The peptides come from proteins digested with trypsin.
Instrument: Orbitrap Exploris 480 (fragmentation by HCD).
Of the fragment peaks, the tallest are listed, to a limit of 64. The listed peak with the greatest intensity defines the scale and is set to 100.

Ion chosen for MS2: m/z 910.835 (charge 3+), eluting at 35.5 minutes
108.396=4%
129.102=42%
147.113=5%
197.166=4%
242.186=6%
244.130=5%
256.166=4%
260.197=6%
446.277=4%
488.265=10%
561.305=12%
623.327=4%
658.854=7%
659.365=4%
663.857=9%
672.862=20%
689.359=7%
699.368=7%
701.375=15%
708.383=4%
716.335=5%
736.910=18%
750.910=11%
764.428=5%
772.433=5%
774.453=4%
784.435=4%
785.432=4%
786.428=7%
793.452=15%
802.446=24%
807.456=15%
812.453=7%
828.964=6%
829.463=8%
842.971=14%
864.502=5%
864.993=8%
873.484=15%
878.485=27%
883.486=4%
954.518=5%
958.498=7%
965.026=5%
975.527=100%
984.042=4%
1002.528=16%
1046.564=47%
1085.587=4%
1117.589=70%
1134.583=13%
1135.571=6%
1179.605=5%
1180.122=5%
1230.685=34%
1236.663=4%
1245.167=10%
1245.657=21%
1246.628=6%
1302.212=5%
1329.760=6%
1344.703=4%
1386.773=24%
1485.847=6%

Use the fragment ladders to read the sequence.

The neutral mass is 2729.483 Da for the 3+ precursor at m/z 910.835.

The y-ion series, read from the C-terminus, with a start of 19.018 (water plus a proton):
y1 147.113: +128.095 = K
y2 260.197: +113.084 = L/I
y? 764.428: +504.231 = an open gap
y? 878.485: +114.057 = N
y? 975.527: +97.042 = P
y? 1046.564: +71.037 = A
y? 1117.589: +71.025 = A
y? 1230.685: +113.096 = L/I
y? 1329.760: +99.075 = V
y? 1386.773: +57.013 = G
y? 1485.847: +99.074 = V
MH+ exceeds the last y ion by 1244.64, corresponding to an open gap

The b series goes from the N-terminus, and its starting value is a proton (1.007):
b2 242.186: +241.179 = possibly K + L/I
b4 446.277: +204.091 = possibly F + G
b5 561.305: +115.028 = D
b6 689.359: +128.054 = Q
b7 802.446: +113.087 = L/I
b8 873.484: +71.038 = A
b9 1002.528: +129.044 = E
b11 1245.657: +243.129 = possibly D + K, or R + S

Sequence with mass gaps: [241.179 Da][204.091 Da]DQLAE[243.129 Da]VGVLAAPN[504.231 Da]LK. Any L could be I.

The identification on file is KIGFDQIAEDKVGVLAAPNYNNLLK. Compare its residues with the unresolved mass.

KI accounts for the 241.179 gap (calc. 241.179).
GF accounts for the 204.091 gap (calc. 204.090).
DK accounts for the 243.129 gap (calc. 243.122).
YNNL accounts for the 504.231 gap (calc. 504.233).
Calculated mass 2729.475 Da; observed 2729.483 Da.

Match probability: 0.99
Labelled peaks: {"y1": 147.113, "y2": 260.197, "y6": 764.428, "y7": 878.485, "y8": 975.527, "y8^2": 488.265, "y9": 1046.564, "y10": 1117.589, "y11": 1230.685, "y12": 1329.760, "y13": 1386.773, "y14": 1485.847, "y16^2": 864.993, "y18^2": 965.026, "y20^2": 1085.587, "y23^2": 1245.167, "b2": 242.186, "b4": 446.277, "b5": 561.305, "b6": 689.359, "b7": 802.446, "b8": 873.484, "b9": 1002.528, "b11": 1245.657, "b11^2": 623.327, "b12": 1344.703, "b12^2": 672.862, "b13^2": 701.375, "b14^2": 750.910, "b15^2": 807.456, "b16^2": 842.971, "b19^2": 984.042, "b22^2": 1179.605, "y1-H2O": 129.102, "y8-NH3": 958.498, "y21-NH3^2": 1134.583, "y23-NH3^2": 1236.663, "b7-H2O": 784.435, "b7-NH3": 785.432, "b12-H2O^2": 663.857, "a7": 774.453, "DK internal": 244.130, "VGV internal": 256.166, "PNYNNL internal": 716.335}